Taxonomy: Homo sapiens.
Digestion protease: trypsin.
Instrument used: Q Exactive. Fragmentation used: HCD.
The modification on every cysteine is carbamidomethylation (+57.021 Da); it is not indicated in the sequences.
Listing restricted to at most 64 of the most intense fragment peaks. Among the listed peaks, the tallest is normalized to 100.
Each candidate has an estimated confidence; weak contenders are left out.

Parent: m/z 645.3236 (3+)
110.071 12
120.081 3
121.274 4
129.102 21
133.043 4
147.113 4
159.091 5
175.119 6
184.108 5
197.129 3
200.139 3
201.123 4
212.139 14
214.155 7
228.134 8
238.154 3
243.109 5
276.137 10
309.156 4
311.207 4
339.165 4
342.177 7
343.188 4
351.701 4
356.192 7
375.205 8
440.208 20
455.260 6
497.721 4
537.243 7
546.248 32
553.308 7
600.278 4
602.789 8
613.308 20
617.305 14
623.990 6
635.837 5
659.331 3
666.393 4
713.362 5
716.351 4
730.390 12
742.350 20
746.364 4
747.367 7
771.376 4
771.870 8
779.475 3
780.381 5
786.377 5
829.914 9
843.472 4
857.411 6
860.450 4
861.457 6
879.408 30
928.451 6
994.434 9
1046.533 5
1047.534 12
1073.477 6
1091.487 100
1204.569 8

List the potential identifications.
M(ox)KVQNLLPDHEYQFR [almost certain, 99%]

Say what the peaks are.
110.071 is imm(H) | 120.081 is imm(F) | 175.119 is y1 | 200.139 is internal VQ-CO | 212.139 is b2-CH4SO | 228.134 is internal VQ | 243.109 is internal QN | 276.137 is b2 | 309.156 is b5 2+ | 311.207 is b3-CH4SO | 342.177 is internal VQN | 356.192 is internal QNL | 375.205 is b3 | 440.208 is y6 2+ | 455.260 is internal VQNL | 497.721 is y7 2+ | 537.243 is y8-H2O 2+ | 546.248 is y8 2+ | 553.308 is b5-CH4SO | 600.278 is b5-NH3 | 602.789 is y9 2+ | 613.308 is y4 | 617.305 is b5 | 623.990 is prec-CH4SO 3+ | 659.331 is y10 2+ | 666.393 is b6-CH4SO | 713.362 is b6-NH3 | 716.351 is y11 2+ | 730.390 is b6 | 742.350 is y5 | 771.376 is y12-H2O 2+ | 771.870 is y12-NH3 2+ | 779.475 is b7-CH4SO | 780.381 is y12 2+ | 829.914 is y13 2+ | 843.472 is b7 | 879.408 is y6 | 994.434 is y7 | 1073.477 is y8-H2O | 1091.487 is y8 | 1204.569 is y9

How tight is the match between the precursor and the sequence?
The error is -1.4 ppm relative to the theoretical m/z of 645.3245.